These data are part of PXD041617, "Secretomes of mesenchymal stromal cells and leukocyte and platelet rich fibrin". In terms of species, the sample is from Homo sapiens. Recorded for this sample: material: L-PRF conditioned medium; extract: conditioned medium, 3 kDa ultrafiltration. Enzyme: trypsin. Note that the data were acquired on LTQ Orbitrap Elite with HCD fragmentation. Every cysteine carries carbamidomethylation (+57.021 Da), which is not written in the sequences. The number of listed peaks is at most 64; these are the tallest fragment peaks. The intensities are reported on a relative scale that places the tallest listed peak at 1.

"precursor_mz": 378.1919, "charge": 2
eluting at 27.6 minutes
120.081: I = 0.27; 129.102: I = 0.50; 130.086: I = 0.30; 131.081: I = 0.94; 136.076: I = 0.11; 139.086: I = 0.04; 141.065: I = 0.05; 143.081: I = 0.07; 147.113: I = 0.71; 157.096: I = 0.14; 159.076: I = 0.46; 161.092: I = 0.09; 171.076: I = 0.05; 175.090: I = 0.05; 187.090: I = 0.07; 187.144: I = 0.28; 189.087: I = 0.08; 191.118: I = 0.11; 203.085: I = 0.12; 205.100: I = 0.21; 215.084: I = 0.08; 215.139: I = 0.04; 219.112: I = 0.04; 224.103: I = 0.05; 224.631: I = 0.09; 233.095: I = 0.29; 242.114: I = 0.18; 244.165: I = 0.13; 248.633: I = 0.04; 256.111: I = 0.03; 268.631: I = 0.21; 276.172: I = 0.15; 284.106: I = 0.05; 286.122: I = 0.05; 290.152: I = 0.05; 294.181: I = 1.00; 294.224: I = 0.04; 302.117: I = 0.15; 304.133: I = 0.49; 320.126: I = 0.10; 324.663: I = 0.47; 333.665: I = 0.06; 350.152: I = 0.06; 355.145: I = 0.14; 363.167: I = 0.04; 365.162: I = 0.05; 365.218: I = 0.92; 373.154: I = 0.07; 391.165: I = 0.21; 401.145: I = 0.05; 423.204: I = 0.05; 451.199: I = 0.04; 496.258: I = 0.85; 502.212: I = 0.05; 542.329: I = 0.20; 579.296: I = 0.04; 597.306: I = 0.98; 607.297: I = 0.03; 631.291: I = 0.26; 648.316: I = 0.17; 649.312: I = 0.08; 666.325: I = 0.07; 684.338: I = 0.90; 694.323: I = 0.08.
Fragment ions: y1 = 147.113, y2 = 294.181, y3 = 365.218, y4 = 496.258, y4^2 = 248.633, y5 = 597.306, y6 = 684.338, b2 = 159.076, b4 = 391.165, y1-H2O = 129.102, y1-NH3 = 130.086, y2-H2O = 276.172, y5-H2O = 579.296, y5-H2O^2 = 290.152, y6-H2O = 666.325, y6-H2O^2 = 333.665, b2-H2O = 141.065, b3-H2O = 242.114, b4-H2O = 373.154, a2 = 131.081, a4 = 363.167, internal-ST-CO = 161.092, internal-ST-H2O = 171.076, internal-MA-CO = 175.090, internal-ST = 189.087, internal-AF-CO = 191.118, internal-MA = 203.085, internal-TM-CO = 205.100, internal-TM-H2O = 215.084, internal-AF = 219.112, internal-TM = 233.095, internal-TMA-H2O = 286.122, internal-STM-H2O = 302.117, internal-TMA = 304.133, internal-STM = 320.126, internal-MAF = 350.152, internal-TMAF = 451.199, imm(F) = 120.081
Peptide candidates:
#1 ASTMAFK - firm, 99%
Modified residues: none
Molecular formula: C33H54N8O10S
Monoisotopic mass: 754.3684 Da
Matched intensity: 78%
Backbone bonds with an ion: 6 of 6
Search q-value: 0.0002
Protein match: Transgelin-2 (TAGLN2, P37802)
Residues: 82-88
Termini: one end was not made by the enzyme
Stretches of unproven order: none